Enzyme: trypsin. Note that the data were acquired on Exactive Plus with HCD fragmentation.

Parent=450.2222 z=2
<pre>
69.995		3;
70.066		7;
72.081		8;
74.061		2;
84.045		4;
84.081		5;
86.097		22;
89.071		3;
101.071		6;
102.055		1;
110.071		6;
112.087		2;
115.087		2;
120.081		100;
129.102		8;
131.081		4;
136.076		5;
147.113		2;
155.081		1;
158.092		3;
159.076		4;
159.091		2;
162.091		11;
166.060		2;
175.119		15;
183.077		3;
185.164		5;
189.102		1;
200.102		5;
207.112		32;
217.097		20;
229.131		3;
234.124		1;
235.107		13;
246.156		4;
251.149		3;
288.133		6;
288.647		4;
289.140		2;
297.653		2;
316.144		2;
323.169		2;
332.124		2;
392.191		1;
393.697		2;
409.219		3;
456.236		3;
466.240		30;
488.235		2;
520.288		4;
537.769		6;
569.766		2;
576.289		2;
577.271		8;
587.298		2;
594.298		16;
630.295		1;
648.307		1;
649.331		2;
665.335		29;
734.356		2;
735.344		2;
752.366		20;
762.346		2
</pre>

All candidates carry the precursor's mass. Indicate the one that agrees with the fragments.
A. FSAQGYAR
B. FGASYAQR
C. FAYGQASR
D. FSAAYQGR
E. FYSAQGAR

A, namely FSAQGYAR. Per candidate, the matched b and y ions number 9 for A, 2 for B, 2 for C, 6 for D and 3 for E.

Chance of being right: 99%
Peak identities: y1 at 175.12, y2 at 246.16, y3 at 409.22, y4 at 466.24, y5 at 594.30, y5^2 at 297.65, y6 at 665.34, y7 at 752.37, b2 at 235.11, y1-17 at 158.09, y2-17 at 229.13, y3-17 at 392.19, y5-17 at 577.27, y5-17^2 at 289.14, y6-17 at 648.31, y7-18 at 734.36, y7-17 at 735.34, b2-18 at 217.10, b3-18 at 288.13, a2 at 207.11, internal SA-28 at 131.08, internal SA at 159.08, internal AQ at 200.10, Q-17 immonium at 84.05, Q immonium at 101.07, R-17 immonium at 112.09, F immonium at 120.08, Y immonium at 136.08